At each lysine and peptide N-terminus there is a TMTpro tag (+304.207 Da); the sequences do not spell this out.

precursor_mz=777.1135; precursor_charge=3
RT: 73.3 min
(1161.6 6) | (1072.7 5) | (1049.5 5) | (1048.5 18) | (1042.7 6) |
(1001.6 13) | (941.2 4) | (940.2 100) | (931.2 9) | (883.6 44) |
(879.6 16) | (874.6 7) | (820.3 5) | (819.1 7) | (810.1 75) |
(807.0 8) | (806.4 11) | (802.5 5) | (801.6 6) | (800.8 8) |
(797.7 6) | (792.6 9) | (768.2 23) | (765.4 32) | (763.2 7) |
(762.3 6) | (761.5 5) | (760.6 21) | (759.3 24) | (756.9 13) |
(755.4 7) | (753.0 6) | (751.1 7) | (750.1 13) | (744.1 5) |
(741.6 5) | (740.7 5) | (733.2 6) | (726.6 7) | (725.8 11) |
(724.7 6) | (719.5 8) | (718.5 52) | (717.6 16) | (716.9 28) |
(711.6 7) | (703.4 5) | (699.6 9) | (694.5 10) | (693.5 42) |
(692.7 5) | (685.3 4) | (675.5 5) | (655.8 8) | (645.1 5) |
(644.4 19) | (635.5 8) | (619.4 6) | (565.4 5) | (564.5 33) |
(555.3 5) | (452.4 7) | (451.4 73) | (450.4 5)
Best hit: SQVVPSVANTYSVEIK (confidence 99%)
Modified residues: only the fixed ones
Molecular formula: C92[13C]14H175N21[15N]4O32
Monoisotopic mass: 2328.3186 Da
Matched intensity: 66%
Cleavages seen: 10 of 15
Source protein: Terribly reduced optic lobes, isoform BD (trol, A0ACD4DAU3)
Protein's organism: Drosophila melanogaster
Neutral mass: 2328.319 Da
Order not shown by the fragments: S1-V3, P5-V7, N9-T10
Matched peaks: 940.2 [b15++]; 810.1 [b13-H2O++]; 451.4 [y1]; 718.5 [b4]; 883.6 [b14++]; 693.5 [y3]; 564.5 [y2]; 716.9 [b11-H2O++]; 760.6 [b12-H2O++]; 644.4 [b10++]; 879.6 [y5]; 1001.6 [b7]; 725.8 [b11++]; 806.4 [y12++]; 694.5 [y3 isotope]; 931.2 [b15-H2O++]; 792.6 [y4]; 719.5 [b4 isotope]; 635.5 [b10-H2O++]; 819.1 [b13++]; 452.4 [y1 isotope]; 1042.7 [y6]; 619.4 [b3]; 1072.7 [b8]; 675.5 [y3-H2O]; 565.4 [y2 isotope]

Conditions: Species: Drosophila melanogaster. The sample: material: larval brain; extract: streptavidin pull-down of biotinylated proteins. The digestion used trypsin. Run on Orbitrap Fusion Lumos, fragmented with CID. MS2 resolution: low (0.5 m/z tolerance).